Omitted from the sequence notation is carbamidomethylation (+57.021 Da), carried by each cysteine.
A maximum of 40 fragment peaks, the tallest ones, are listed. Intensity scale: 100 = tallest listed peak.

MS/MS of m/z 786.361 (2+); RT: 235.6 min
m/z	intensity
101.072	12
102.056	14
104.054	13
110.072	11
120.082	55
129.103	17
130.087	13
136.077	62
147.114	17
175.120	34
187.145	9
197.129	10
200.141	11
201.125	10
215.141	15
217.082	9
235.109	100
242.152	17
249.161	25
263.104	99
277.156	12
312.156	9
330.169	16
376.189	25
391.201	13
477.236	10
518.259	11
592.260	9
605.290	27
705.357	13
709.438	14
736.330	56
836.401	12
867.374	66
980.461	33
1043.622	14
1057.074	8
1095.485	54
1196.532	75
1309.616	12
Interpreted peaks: 102.056 = immonium E, 104.054 = immonium M, 120.082 = immonium F, 175.120 = y1, 187.145 = int LT-CO, 197.129 = int LT-H2O, 215.141 = int LT, 217.082 = int TD, 235.109 = a2, 263.104 = b2, 312.156 = int LTD-H2O, 330.169 = int LTD, 376.189 = b3, 477.236 = b4, 518.259 = y4, 592.260 = b5, 605.290 = y5, 705.357 = b6, 736.330 = y6, 867.374 = y7, 980.461 = y8, 1095.485 = y9, 1196.532 = y10, 1309.616 = y11
Rank 1: DFLTDLMMSEVDR, very strong
Mods: none
Elemental formula: C66H106N16O24S2
Calculated mass: 1570.7007 Da
Matched intensity: 74%
From protein: Disabled homolog 2-interacting protein (DAB2IP, Q5VWQ8)
Protein positions: 391-403
Neutral mass: 1570.707 Da

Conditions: The sample was prepared from Homo sapiens. The sample: material: cell line; clinical group: cervical cancer; strain: ME180. The proteins underwent trypsin digestion. Fragmentation type: HCD.